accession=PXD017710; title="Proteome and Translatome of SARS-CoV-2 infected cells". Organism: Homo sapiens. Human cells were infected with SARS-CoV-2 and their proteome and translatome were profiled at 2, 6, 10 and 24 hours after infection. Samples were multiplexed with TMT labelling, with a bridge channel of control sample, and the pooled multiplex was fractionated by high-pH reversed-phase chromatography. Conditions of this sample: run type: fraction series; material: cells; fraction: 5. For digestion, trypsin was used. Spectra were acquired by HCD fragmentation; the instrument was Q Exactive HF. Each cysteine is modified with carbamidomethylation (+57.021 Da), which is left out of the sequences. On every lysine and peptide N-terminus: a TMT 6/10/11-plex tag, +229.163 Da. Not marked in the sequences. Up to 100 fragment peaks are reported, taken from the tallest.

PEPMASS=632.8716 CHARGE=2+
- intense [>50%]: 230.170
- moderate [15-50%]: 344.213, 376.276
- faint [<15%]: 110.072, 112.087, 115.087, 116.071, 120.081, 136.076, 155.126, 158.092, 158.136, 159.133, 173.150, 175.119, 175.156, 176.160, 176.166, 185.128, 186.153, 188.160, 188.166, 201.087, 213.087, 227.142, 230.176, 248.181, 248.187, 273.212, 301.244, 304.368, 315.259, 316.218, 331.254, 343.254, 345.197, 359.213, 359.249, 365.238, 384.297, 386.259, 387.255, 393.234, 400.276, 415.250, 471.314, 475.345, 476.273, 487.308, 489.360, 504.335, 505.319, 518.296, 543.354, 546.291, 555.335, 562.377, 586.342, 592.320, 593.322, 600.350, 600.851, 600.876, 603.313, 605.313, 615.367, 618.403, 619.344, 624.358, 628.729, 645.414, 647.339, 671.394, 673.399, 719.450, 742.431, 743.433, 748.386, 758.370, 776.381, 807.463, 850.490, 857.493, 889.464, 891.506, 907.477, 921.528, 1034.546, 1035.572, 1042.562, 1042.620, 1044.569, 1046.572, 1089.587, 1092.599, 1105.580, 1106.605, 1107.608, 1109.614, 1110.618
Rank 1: NAMTELK, 99%
PTMs: only the fixed ones
Monoisotopic mass: 1263.7263 Da
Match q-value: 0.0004
From protein: Ceramide transfer protein (CERT1, Q9Y5P4)
Residues: 293-299
Protein's organism: Homo sapiens
Order taken from the database: none
Labelled peaks: 376.276 (y1+ +K); 489.360 (y2+ +L); 618.403 (y3+ +E); 719.450 (y4+ +T); 850.490 (y5+ +M); 921.528 (y6+ +A); 344.213 (b1+ +N); 415.250 (b2+ +A); 546.291 (b3+ +M); 647.339 (b4+ +T); 776.381 (b5+ +E); 889.464 (b6+ +L); 359.249 (y1-NH3+); 758.370 (b5-H2O+); 316.218 (a1+); 387.255 (a2+); 518.296 (a3+); 619.344 (a4+); 748.386 (a5+); 624.358 (precursor-NH3++); 230.170 (cleaved tag)